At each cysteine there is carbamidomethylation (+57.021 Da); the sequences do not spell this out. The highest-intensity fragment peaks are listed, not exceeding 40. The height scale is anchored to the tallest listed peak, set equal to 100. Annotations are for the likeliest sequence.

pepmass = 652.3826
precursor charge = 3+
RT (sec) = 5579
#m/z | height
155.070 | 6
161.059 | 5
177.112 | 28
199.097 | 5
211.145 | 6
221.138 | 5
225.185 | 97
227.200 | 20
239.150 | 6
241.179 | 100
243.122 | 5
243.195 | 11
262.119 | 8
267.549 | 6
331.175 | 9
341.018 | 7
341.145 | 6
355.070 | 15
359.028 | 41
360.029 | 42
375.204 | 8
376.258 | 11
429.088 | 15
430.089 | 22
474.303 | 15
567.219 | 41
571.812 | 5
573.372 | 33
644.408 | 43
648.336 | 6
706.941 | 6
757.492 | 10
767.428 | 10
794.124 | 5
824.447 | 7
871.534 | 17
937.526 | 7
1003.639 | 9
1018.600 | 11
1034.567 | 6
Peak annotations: [(474.303, "y4"), (573.372, "y5"), (644.408, "y6"), (757.492, "y7"), (871.534, "y8"), (1018.600, "y9"), (824.447, "b8"), (937.526, "b9")]
ID: VAPQDTVLLFNIAVVLSR, probability 90%
Modifications: none
Molecular formula: C90H151N23O25
Theoretical neutral mass: 1954.1251 Da
Share of listed intensity explained: 20%
Cleavages seen: 7 of 17
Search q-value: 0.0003
Protein match: Ctr9, isoform A (Ctr9, Q7K0X3)
Residues: 746-763
Organism: Drosophila melanogaster
Measured neutral mass: 1954.126 Da

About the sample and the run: Organism of origin: Drosophila melanogaster. Sample conditions: material: ovary; extract: streptavidin-enriched biotinylated peptides. Enzyme: trypsin. The instrument in this experiment was Orbitrap Eclipse; ions were fragmented by HCD.